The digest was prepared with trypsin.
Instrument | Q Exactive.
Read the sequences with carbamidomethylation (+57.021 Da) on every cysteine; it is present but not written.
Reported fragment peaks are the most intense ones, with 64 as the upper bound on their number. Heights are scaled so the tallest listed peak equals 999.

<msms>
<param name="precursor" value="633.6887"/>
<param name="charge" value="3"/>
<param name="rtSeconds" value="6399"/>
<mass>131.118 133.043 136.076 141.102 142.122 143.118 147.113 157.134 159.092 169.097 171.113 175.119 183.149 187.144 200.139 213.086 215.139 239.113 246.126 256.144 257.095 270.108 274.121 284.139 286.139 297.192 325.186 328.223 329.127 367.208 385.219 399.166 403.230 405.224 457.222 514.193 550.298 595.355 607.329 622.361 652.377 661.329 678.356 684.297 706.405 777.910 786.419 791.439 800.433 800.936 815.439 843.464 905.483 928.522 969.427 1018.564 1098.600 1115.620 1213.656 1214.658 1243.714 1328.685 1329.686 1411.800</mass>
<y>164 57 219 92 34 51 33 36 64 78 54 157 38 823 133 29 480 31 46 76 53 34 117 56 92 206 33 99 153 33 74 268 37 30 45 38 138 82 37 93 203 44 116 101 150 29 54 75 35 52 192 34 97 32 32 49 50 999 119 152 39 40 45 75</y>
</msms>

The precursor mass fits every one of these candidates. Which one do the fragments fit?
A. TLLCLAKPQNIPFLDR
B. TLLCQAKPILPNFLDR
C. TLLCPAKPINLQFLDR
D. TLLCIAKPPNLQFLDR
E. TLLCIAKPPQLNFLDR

Choose C, TLLCPAKPINLQFLDR.

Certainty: 0.99
Matched peaks:
133.043,imm(C(cam))
141.102,PA-28 internal
169.097,PA internal
175.119,y1
187.144,a2
200.139,AK internal
215.139,b2
246.126,LC-28 internal
274.121,LC internal
297.192,PAK internal
325.186,PIN internal
328.223,b3
329.127,CPA internal
385.219,y3-18
403.230,y3
457.222,CPAK internal
550.298,y4
622.361,y10^2+
661.329,y5-17
678.356,y5
706.405,y12^2+
777.910,y13-17^2+
786.419,y13^2+
791.439,y6
905.483,y7
1018.564,y8
1098.600,y9-17
1115.620,y9
1243.714,y10
1411.800,y12